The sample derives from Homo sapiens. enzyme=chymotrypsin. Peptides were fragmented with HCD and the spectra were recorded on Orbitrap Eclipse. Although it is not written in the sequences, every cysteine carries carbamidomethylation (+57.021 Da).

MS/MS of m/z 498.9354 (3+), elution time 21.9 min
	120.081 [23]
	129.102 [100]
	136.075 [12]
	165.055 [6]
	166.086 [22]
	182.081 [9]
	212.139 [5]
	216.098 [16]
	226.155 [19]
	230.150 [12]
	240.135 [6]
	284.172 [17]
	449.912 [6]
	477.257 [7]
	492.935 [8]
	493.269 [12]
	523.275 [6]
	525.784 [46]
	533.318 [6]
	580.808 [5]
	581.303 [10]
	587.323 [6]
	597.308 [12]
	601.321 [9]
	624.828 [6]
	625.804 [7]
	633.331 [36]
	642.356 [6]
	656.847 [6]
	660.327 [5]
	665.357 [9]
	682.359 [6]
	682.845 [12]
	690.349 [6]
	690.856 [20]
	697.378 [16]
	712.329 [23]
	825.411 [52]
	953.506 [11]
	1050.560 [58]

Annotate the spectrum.
y(1) +F: 166.086
y(5): 597.308
y(6) +D: 712.329
y(7) +L: 825.411
y(8) +K: 953.506
y(8)^2+: 477.257
y(9) +P: 1050.560
y(9)^2+: 525.784
y(11)^2+ +SQ: 633.331
y(12)^2+ +K: 697.378
b(2) +TK: 230.150
b(12)^2+: 665.357
y(10)-H2O^2+: 580.808
y(10)-NH3^2+: 581.303
b(2)-H2O: 212.139
b(12)-NH3^2+: 656.847
parent-H2O^3+: 492.935
internal SQ: 216.098
internal PK: 226.155
Imm-F: 120.081
parent-H2O^3+ M+1: 493.269

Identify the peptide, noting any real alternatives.
1. TKSQPKLDRTSSF (firm, 99%)

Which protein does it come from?
Ras/Rap GTPase-activating protein SynGAP (SYNGAP1, Q96PV0), residues 144 to 156.

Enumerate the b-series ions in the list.
b2 and b12.